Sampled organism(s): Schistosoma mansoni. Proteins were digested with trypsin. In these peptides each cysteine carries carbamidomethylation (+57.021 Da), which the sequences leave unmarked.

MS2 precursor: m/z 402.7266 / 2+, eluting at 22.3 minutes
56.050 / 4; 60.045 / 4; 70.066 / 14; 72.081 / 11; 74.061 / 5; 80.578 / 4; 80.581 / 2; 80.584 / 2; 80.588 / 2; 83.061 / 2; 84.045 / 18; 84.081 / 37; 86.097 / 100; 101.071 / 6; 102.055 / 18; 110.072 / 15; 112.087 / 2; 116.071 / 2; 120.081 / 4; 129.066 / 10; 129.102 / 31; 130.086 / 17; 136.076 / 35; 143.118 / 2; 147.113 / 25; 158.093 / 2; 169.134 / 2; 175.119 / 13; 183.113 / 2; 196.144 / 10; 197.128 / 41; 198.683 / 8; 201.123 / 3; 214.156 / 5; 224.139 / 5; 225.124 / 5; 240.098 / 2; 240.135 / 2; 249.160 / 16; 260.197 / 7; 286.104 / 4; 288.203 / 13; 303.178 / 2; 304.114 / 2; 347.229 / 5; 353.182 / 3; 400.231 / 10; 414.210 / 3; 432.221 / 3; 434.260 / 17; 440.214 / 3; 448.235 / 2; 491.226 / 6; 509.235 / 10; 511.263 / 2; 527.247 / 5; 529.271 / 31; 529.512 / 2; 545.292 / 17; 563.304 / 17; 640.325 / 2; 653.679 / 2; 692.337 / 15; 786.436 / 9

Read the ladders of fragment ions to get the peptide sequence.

Given a precursor m/z of 402.7266 and a charge of 2+, the neutral mass equals 803.439 Da.

The y ions, taken from the C-terminus, build up from water plus a proton (19.018):
y1 147.113: +128.095 = K
y2 260.197: +113.084 = L/I
y3 347.229: +87.032 = S
y4 434.260: +87.031 = S
y5 563.304: +129.044 = E
From the final y ion to the full peptide (MH+): 241.14 = a gap consistent with L/I + Q

Together the steps give (241.14 Da)ESSLK, with each open stretch written as its mass. Mass does not tell L from I, so L stands for either.

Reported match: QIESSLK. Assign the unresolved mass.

241.14: QI, 241.143 by calculation
The whole peptide comes to 803.439 Da, against 803.439 measured.

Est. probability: 0.99
Explained peaks:
60.045: Imm-S
84.045: Imm-E-H2O
84.081: Imm-K-NH3
86.097: Imm-L/I
101.071: a1
102.055: Imm-E
129.102: y1-H2O
130.086: y1-NH3
147.113: y1
214.156: a2
224.139: b2-H2O
225.124: b2-NH3
260.197: y2
286.104: int(ESS-H2O)
304.114: int(ESS)
347.229: y3
353.182: b3-H2O
434.260: y4
440.214: b4-H2O
527.247: b5-H2O
545.292: y5-H2O
563.304: y5
640.325: b6-H2O